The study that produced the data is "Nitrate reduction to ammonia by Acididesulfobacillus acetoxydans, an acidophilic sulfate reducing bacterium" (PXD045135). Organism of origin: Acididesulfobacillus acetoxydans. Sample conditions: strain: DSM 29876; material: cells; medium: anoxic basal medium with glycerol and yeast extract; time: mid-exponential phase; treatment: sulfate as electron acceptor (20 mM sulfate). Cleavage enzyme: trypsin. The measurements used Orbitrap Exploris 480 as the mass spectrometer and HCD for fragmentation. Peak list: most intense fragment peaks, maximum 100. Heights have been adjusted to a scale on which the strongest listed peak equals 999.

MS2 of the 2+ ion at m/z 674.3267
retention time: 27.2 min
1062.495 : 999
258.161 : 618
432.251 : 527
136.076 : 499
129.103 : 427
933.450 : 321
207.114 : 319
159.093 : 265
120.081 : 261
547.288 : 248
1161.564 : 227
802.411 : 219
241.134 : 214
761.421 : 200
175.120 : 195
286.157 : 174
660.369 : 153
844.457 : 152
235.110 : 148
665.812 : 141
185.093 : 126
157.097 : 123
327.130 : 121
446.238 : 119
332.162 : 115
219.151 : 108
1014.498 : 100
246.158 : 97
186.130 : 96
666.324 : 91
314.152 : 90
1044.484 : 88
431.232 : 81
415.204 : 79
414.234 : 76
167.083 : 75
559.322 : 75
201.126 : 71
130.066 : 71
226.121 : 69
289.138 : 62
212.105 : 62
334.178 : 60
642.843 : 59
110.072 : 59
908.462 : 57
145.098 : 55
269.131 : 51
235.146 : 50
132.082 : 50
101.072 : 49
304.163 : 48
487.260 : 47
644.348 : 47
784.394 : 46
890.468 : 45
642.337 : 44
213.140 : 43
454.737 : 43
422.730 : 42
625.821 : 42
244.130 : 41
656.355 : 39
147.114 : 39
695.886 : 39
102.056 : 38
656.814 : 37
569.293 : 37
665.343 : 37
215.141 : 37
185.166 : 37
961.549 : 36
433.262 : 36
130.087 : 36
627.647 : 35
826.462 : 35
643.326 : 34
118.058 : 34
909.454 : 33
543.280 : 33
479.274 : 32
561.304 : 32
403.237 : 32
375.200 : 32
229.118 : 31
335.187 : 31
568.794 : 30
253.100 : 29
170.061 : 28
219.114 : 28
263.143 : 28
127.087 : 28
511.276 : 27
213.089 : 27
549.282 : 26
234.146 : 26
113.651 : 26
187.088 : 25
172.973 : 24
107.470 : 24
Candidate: WVEMENLAEAR [99%]
Formula: C58H90N16O19S; Precursor error: +7.4 ppm; Explained intensity: 36%; Source protein: Dihydropteroate synthase (DEACI_0549, A0A8S0Y1S9)
Peak assignments: immonium E (102.056), immonium W (159.093), y1 (175.120), y2 (246.158), a2 (258.161), b2 (286.157), y3 (375.200), b3 (415.204), y4 (446.238), y5 (559.322), precursor-NH3++ (665.812), y7-H2O (784.394), y7 (802.411), y8 (933.450), y9-H2O (1044.484), y9 (1062.495), y10 (1161.564)